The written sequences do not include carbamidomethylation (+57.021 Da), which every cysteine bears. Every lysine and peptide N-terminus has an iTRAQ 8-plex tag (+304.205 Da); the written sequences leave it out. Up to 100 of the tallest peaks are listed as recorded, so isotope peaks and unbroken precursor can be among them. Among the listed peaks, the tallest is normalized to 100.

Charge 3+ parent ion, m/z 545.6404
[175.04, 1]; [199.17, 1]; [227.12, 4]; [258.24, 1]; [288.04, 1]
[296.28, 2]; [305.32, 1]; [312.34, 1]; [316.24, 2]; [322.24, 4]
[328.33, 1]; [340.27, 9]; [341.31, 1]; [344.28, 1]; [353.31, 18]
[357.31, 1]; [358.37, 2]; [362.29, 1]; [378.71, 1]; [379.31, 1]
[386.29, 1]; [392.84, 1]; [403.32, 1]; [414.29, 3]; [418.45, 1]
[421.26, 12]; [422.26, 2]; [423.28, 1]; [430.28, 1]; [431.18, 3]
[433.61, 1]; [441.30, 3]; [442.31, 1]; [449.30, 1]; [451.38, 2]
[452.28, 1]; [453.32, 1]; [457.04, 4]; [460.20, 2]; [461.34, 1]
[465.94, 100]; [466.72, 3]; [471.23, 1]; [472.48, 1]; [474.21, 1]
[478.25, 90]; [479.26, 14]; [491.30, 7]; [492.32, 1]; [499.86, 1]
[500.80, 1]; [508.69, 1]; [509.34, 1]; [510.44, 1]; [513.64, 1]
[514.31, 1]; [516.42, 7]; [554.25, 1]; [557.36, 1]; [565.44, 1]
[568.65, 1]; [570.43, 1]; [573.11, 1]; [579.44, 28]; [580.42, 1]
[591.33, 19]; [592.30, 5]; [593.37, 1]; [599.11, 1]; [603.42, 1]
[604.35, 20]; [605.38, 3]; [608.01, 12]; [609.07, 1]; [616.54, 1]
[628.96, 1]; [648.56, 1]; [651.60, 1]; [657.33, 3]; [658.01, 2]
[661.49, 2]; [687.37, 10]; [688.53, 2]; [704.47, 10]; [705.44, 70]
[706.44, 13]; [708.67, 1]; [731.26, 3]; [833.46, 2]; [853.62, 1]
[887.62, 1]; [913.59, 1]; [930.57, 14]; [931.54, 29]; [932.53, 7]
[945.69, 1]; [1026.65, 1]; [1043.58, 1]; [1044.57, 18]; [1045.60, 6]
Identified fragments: 465.94 y8^2, 478.25 y4, 705.44 b4, 931.54 b6, 579.44 b8^2, 604.35 b3, 591.33 y5, 1044.57 b7, 930.57 y8, 479.26 y4 isotope, 706.44 b4 isotope, 608.01 b9^2, 421.26 y3, 704.47 y6, 687.37 y6-NH3 or b4-H2O, 516.42 y9^2, 932.53 b6 isotope, 491.30 b2, 1045.60 b7 isotope, 592.30 y5 isotope, 322.24 y2, 605.38 b3 isotope, 657.33 b10^2, 422.26 y3 isotope, 492.32 b2 isotope
Interpretation: GEITPELLGVM(+15.99)R
How sure: confident, 99%
Other contenders: none close
PTMs: oxidation on M11
Precursor error: -1.4 ppm
Explained intensity: 81%
Bonds covered: 8 of 11
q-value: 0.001
Order not fixed by the main ion series: G1-E2, P5-E6, M11-R12

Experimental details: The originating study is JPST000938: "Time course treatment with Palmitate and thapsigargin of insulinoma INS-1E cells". Species: Rattus rattus. The sample: material: INS-1E insulinoma cells; strain: INS-1E. The protein sample was treated with trypsin for digestion. Tandem mass spectra were obtained on LTQ Orbitrap Velos by means of CID fragmentation. Fragment tolerance: 0.5 m/z.